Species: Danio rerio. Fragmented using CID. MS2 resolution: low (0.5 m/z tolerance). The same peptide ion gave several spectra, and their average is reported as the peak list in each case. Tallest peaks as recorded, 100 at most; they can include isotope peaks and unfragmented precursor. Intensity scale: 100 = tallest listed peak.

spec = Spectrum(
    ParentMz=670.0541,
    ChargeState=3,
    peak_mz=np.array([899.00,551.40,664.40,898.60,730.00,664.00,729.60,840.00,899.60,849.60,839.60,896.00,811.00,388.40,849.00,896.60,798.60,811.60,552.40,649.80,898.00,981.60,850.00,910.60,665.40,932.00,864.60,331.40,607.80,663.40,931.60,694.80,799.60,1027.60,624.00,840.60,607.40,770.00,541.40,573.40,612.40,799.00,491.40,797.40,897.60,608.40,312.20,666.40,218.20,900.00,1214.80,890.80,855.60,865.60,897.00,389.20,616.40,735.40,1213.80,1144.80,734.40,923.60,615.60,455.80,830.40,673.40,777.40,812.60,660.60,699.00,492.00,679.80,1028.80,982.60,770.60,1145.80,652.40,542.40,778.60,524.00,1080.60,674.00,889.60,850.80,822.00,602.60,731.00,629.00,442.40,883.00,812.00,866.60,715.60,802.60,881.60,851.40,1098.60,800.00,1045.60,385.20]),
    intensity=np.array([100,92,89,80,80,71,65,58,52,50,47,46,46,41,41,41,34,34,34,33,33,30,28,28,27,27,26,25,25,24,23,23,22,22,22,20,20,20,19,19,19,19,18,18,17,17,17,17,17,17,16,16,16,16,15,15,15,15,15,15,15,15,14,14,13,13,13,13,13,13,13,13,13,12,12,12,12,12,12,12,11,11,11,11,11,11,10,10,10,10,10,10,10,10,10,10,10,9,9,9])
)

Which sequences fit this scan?
* VLVTGAAGQIAYSLLYGIAK, 99%

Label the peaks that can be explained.
218.20: y2 | 312.20: b3 | 331.40: y3 | 388.40: y4 | 389.20: y4 isotope | 455.80: b10++ | 491.40: b11++ | 541.40: b6 | 551.40: y5 | 552.40: y5 isotope | 612.40: b7 | 616.40: b13++ | 664.40: y6 | 665.40: y6 isotope | 699.00: y13++ | 729.60: b15++ | 734.40: y14++ | 770.00: y15++ | 777.40: y7 | 797.40: b9 | 798.60: y16++ | 811.00: b16++ | 839.60: b17++ | 849.00: y17++ | 864.60: y8 | 865.60: y8 isotope | 896.00: b18++ | 899.00: y18++ | 910.60: b10 | 931.60: b19++ | 981.60: b11 | 982.60: b11 isotope | 1027.60: y9 | 1098.60: y10